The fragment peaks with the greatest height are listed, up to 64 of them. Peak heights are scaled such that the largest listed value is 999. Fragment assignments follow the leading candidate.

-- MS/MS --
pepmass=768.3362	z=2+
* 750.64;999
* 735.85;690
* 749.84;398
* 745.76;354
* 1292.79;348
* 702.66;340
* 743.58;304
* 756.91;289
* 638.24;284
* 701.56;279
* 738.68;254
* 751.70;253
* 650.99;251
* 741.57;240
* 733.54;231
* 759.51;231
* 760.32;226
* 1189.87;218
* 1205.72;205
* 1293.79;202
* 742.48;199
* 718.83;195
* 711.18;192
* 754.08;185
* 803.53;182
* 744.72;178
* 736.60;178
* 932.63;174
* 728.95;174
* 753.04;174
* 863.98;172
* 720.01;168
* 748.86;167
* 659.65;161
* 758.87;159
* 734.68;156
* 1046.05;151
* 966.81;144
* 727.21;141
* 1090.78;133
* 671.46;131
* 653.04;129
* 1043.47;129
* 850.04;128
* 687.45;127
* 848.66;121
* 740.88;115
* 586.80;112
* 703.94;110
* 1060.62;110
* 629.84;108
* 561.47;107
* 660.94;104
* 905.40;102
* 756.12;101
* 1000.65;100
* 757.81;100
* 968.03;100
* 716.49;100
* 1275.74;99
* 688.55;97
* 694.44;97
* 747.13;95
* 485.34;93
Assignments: {"y5": 561.47, "y11 2+": 659.65, "b6-NH3": 716.49, "b6": 733.54, "precursor-H2O 2+": 759.51, "y7": 803.53, "y8": 932.63, "y9": 1060.62, "b10": 1205.72, "b11": 1292.79, "b11 isotope": 1293.79}
Rank 1: FAQEQENQDDSKP
Posterior probability: 99%
Other candidates: none
Formula: C63H94N18O27
Explained intensity: 16%
Measured neutral mass: 1534.658 Da
Residues whose order the peaks leave open: F1-A2, Q3-E4, N7-Q8, K12-P13

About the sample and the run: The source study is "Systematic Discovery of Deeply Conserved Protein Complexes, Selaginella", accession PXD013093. Taxon: Selaginella moellendorffii. Experimental condition: run type: fraction series; material: green tissue; extract: native protein extract, size exclusion chromatography; fraction: SEC fraction 05. The digest was prepared with trypsin. Analysis was carried out on Orbitrap Fusion Lumos. Fragment tolerance: 0.5 m/z.